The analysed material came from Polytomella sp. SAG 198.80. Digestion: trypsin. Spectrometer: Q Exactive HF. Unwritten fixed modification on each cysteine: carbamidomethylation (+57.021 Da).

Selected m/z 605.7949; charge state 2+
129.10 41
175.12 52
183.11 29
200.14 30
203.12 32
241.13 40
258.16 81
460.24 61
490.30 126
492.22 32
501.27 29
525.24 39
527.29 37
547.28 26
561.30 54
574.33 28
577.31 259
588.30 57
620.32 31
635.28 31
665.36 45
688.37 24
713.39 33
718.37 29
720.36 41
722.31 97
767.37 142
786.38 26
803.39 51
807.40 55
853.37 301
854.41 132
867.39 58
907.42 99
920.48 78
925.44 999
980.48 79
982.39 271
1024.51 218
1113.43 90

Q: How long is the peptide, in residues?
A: The peptide has 11 residues.

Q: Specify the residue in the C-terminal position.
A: It is arginine (R).

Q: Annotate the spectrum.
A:
- y9, 925.44
- y10, 1024.51
- y7, 767.37
- y8, 854.41
- y9-H2O, 907.42
- a2, 258.16
- y4, 460.24
- y1, 175.12
- y5, 547.28

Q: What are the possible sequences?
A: {"WVASYGSEGVR": 0.99}

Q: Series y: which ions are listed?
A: y1, y4, y5, y7, y8, y9 and y10.

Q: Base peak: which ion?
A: What appears at m/z 925.44 is y9, namely the last 9 residues (ASYGSEGVR), charge 1+.